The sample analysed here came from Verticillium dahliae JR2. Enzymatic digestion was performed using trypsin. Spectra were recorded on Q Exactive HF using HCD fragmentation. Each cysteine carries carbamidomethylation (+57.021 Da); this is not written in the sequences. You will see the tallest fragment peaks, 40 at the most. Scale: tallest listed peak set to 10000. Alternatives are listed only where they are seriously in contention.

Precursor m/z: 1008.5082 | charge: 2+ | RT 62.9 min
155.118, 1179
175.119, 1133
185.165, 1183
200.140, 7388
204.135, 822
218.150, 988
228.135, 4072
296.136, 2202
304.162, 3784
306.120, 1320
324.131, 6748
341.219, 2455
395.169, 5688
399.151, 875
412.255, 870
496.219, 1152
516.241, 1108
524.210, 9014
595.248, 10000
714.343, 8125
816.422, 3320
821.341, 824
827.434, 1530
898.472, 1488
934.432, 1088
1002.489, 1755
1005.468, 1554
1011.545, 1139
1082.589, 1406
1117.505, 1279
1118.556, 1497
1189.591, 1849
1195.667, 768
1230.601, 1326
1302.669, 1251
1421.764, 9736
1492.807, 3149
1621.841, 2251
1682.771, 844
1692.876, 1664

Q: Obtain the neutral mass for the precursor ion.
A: The m/z less the proton mass (1.00728), all multiplied by 2, is 2015.002 Da.

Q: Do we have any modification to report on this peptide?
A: Yes. Mods: acetylation on the N-terminus.

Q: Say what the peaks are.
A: y(1) at 175.119; a(3) at 296.136; y(2) at 304.162; b(3)-18 at 306.120; b(3) at 324.131; b(4) at 395.169; a(5) at 496.219; y(4) at 516.241; b(5) at 524.210; b(6) at 595.248; y(6) at 714.343; b(8) at 821.341; y(7) at 827.434; y(8) at 898.472; b(9) at 934.432; b(10) at 1005.468; y(9) at 1011.545; y(10) at 1082.589; b(11) at 1118.556; b(12) at 1189.591; y(11) at 1195.667; b(13) at 1302.669; y(13) at 1421.764; y(14) at 1492.807; y(15) at 1621.841; y(16) at 1692.876

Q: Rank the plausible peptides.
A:
1. [+42.0106]-GSHAEAPELALAIPTPDER	99%